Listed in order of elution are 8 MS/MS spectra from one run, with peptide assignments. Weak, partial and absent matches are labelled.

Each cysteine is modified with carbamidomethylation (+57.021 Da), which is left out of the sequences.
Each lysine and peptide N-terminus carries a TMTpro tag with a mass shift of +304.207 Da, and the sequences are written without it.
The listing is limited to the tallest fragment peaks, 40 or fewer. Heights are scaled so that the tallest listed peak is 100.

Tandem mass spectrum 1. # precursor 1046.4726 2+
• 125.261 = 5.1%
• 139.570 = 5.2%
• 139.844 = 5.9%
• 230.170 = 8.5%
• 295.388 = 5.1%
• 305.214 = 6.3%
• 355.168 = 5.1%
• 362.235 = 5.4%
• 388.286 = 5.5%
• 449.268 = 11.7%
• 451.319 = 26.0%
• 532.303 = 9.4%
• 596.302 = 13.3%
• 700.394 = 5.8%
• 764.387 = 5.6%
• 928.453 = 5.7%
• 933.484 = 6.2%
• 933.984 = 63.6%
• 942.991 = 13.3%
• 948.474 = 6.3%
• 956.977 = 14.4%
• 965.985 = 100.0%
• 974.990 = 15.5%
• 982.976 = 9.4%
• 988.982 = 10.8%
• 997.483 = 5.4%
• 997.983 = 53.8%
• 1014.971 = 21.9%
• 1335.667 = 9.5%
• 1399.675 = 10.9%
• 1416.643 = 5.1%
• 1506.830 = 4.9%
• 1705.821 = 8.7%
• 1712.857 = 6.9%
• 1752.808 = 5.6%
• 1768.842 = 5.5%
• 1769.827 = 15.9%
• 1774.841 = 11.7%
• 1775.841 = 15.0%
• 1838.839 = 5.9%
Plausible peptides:
#1 GSM(+15.99)PAYS(+79.97)GNNM(+15.99)DK (medium)
#2 GSM(+15.99)PAY(+79.97)SGNNM(+15.99)DK (very low)
Labelled peaks (top candidate):
451.319,y1
362.235,b1
449.268,b2
596.302,b3
764.387,b5
532.303,b3-CH4SO
700.394,b5-CH4SO
997.483,parent-H3PO4(2+)
305.214,tag ion

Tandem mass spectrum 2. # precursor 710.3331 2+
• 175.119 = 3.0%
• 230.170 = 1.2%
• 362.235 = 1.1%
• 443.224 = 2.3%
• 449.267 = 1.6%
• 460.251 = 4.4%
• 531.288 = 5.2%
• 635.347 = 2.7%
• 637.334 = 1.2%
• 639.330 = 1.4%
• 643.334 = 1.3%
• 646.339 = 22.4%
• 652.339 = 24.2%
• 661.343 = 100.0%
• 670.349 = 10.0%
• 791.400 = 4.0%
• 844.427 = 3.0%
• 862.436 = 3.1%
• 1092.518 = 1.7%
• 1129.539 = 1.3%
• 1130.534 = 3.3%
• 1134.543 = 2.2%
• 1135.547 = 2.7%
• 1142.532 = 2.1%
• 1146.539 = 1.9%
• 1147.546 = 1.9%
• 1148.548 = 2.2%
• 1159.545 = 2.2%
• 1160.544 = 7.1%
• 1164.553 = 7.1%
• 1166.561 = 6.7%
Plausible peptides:
#1 GSWSS(+79.97)APTSR (low)
#2 GSWS(+79.97)SAPTSR (low)
Labelled peaks (top candidate):
175.119,y1
460.251,y4
531.288,y5
362.235,b1
449.267,b2
635.347,b3
443.224,y4-NH3
791.400,b5-H3PO4
862.436,b6-H3PO4
661.343,parent-H3PO4(2+)

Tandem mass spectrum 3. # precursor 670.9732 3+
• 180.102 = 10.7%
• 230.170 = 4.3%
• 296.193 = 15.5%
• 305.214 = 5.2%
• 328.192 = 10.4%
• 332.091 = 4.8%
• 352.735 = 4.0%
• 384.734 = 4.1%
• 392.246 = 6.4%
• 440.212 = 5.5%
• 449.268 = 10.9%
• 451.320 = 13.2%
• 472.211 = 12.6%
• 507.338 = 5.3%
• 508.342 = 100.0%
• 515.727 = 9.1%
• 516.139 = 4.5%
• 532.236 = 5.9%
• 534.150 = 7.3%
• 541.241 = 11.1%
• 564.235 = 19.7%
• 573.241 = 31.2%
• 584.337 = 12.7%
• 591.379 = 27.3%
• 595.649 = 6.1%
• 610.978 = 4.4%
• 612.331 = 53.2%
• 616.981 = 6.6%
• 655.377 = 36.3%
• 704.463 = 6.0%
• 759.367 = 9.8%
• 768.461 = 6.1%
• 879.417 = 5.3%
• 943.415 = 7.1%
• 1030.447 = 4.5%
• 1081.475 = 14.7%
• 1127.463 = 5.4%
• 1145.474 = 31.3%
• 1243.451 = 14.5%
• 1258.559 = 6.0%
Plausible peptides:
#1 SGYM(+15.99)S(+79.97)DSDLM(+15.99)GK (high)
Formula: C68[13C]14H134N15[15N]4O32PS2; Mass error: +0.3 ppm; Residues the ladder does not order: S5-D8
Labelled peaks:
451.320,y1
508.342,y2
655.377,y3
328.192,y3(2+)
768.461,y4
384.734,y4(2+)
392.246,b1
449.268,b2
612.331,b3
759.367,b4
1243.451,b8
591.379,y3-CH4SO
296.193,y3-CH4SO(2+)
704.463,y4-CH4SO
352.735,y4-CH4SO(2+)
943.415,b6-H3PO4
1030.447,b7-H3PO4
1145.474,b8-H3PO4
1258.559,b9-H3PO4
584.337,a3
305.214,tag ion

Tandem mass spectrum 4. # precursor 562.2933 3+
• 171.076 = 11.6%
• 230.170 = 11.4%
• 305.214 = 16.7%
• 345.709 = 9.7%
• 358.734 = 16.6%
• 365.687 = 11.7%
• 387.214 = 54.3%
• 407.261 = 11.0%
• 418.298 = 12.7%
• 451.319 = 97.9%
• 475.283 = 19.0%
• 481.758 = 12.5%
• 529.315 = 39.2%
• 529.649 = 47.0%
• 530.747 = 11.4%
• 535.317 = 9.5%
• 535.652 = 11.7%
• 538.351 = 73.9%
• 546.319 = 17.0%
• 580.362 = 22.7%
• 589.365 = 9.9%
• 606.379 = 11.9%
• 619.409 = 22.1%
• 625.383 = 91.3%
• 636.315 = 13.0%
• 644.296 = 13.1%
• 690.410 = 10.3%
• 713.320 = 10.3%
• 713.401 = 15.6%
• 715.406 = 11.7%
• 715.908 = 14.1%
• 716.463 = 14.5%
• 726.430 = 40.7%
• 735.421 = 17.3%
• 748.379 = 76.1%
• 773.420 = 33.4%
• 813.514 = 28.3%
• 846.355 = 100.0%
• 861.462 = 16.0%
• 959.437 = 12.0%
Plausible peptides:
#1 S(+79.97)TASDLTSSK (medium)
#2 ST(+79.97)ASDLTSSK (very low)
Labelled peaks (top candidate):
451.319,y1
538.351,y2
625.383,y3
726.430,y4
644.296,b3
846.355,b5
959.437,b6
475.283,b2-H3PO4
546.319,b3-H3PO4
713.320,b4-H2O
748.379,b5-H3PO4
861.462,b6-H3PO4
305.214,tag ion

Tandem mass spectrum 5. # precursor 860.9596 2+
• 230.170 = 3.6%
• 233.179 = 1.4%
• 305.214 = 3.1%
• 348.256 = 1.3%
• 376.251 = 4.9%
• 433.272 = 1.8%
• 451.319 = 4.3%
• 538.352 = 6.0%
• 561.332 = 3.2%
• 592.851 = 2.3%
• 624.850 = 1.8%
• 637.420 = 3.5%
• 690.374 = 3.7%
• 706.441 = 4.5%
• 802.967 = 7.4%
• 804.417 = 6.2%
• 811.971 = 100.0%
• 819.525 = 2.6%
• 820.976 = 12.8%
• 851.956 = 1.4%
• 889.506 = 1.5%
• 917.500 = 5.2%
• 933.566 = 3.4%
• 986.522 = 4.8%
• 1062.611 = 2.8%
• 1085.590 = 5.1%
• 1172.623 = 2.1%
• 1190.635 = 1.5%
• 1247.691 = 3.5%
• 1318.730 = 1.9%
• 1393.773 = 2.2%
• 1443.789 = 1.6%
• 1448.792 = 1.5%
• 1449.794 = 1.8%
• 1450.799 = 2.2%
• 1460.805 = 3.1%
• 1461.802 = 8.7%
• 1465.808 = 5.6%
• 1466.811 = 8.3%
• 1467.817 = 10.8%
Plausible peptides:
#1 AGQENIS(+79.97)VSK (high)
Formula: C58[13C]14H124N15[15N]4O26P; Mass error: -0.4 ppm; Residues the ladder does not order: none
Labelled peaks:
451.319,y1
538.352,y2
637.420,y3
376.251,b1
433.272,b2
561.332,b3
690.374,b4
804.417,b5
917.500,b6
706.441,y4-H3PO4
819.525,y5-H3PO4
933.566,y6-H3PO4
1062.611,y7-H3PO4
1247.691,y9-H3PO4
986.522,b7-H3PO4
1085.590,b8-H3PO4
1172.623,b9-H3PO4
348.256,a1
889.506,a6
811.971,parent-H3PO4(2+)
851.956,parent-H2O(2+)
305.214,tag ion

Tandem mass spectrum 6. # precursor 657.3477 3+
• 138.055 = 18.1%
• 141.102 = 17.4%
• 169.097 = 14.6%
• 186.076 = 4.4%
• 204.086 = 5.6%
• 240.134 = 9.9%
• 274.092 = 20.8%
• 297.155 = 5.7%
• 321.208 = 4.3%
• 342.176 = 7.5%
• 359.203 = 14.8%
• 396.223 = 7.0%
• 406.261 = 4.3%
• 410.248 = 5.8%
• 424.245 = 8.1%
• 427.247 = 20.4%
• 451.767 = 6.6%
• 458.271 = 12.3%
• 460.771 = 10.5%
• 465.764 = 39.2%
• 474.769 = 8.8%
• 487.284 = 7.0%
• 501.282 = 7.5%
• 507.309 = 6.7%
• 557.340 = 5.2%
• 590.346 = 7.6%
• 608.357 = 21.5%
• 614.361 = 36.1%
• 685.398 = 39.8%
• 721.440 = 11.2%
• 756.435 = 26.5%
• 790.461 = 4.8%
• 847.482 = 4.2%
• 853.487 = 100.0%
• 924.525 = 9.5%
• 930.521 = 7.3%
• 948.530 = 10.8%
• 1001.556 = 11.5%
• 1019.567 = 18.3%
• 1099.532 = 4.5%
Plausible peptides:
#1 TTTLS(+79.97)GTAPAAGVVPSR (high)
Formula: C75[13C]7H142N21[15N]2O30P; Mass error: +0.3 ppm; Residues the ladder does not order: S5-T7, P15-R17
Labelled peaks:
359.203,y3
458.271,y4
557.340,y5
614.361,y6
685.398,y7
756.435,y8
853.487,y9
427.247,y9(2+)
924.525,y10
406.261,b1
507.309,b2
608.357,b3
721.440,b4
342.176,y3-NH3
590.346,b3-H2O
790.461,b5-H3PO4
847.482,b6-H3PO4
948.530,b7-H3PO4
1019.567,b8-H3PO4
1099.532,b8-H2O
141.102,int. AP-CO
169.097,int. AP
240.134,int. APA
297.155,int. PAAG
396.223,int. PAAGV

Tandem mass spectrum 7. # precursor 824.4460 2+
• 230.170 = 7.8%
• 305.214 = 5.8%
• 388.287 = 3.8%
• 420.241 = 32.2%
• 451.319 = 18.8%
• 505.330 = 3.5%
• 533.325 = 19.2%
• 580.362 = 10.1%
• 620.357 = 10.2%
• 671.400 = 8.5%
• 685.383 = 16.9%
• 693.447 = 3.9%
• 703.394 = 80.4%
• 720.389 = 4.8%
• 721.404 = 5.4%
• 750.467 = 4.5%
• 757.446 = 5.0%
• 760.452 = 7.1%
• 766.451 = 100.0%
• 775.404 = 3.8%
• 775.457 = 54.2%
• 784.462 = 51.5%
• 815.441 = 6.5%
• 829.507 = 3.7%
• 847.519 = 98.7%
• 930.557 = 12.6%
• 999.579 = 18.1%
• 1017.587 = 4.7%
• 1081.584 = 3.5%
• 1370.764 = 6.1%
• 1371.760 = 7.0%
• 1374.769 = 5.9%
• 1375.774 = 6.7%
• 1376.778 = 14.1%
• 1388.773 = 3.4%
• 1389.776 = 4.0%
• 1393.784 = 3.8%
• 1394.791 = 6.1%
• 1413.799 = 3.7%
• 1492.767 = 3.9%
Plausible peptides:
#1 DLST(+79.97)PGLEK (high)
Formula: C57[13C]14H121N12[15N]4O25P; Mass error: -0.2 ppm; Residues the ladder does not order: none
Labelled peaks:
451.319,y1
580.362,y2
693.447,y3
750.467,y4
847.519,y5
420.241,b1
533.325,b2
620.357,b3
829.507,y5-H2O
930.557,y6-H3PO4
1017.587,y7-H3PO4
703.394,b4-H3PO4
505.330,a2
775.457,parent-H3PO4(2+)
815.441,parent-H2O(2+)
305.214,tag ion

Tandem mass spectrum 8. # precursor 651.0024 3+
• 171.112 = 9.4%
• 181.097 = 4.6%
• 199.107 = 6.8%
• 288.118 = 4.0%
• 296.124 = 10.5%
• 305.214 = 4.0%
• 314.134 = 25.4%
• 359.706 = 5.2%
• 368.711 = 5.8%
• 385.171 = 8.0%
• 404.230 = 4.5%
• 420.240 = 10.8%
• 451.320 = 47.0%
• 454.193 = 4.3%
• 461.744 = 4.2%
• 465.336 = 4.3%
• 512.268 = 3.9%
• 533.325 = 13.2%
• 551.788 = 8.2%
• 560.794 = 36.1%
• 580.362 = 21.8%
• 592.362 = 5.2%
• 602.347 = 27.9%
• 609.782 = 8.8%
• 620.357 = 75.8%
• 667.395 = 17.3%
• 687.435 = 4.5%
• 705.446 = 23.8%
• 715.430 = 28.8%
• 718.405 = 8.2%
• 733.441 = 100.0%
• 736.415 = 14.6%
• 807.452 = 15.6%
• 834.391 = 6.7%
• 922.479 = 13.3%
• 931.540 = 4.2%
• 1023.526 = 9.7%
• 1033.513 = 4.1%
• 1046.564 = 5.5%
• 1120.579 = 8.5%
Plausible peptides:
#1 DLSIPTDAS(+79.97)SEK (fairly high)
Formula: C68[13C]14H138N15[15N]4O32P; Mass error: +0.5 ppm; Residues the ladder does not order: P5-T6
Labelled peaks:
451.320,y1
580.362,y2
667.395,y3
834.391,y4
609.782,y8(2+)
420.240,b1
533.325,b2
620.357,b3
733.441,b4
931.540,b6
1046.564,b7
736.415,y4-H3PO4
368.711,y4-H3PO4(2+)
807.452,y5-H3PO4
404.230,y5-H3PO4(2+)
922.479,y6-H3PO4
461.744,y6-H3PO4(2+)
1023.526,y7-H3PO4
512.268,y7-H3PO4(2+)
1120.579,y8-H3PO4
560.794,y8-H3PO4(2+)
602.347,b3-H2O
715.430,b4-H2O
592.362,a3
705.446,a4
171.112,int. PT-CO
181.097,int. PT-H2O
199.107,int. PT
288.118,int. TDA
296.124,int. PTD-H2O
314.134,int. PTD
385.171,int. PTDA
305.214,tag ion

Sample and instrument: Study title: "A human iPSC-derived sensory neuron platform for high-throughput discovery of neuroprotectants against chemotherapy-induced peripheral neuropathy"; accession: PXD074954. The material is from Homo sapiens. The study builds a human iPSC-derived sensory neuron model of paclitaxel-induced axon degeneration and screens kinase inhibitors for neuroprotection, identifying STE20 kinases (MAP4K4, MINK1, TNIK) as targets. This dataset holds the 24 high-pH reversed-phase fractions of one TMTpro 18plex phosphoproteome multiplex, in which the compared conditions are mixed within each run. Protease used: trypsin. Spectra were recorded on Orbitrap Ascend using HCD fragmentation.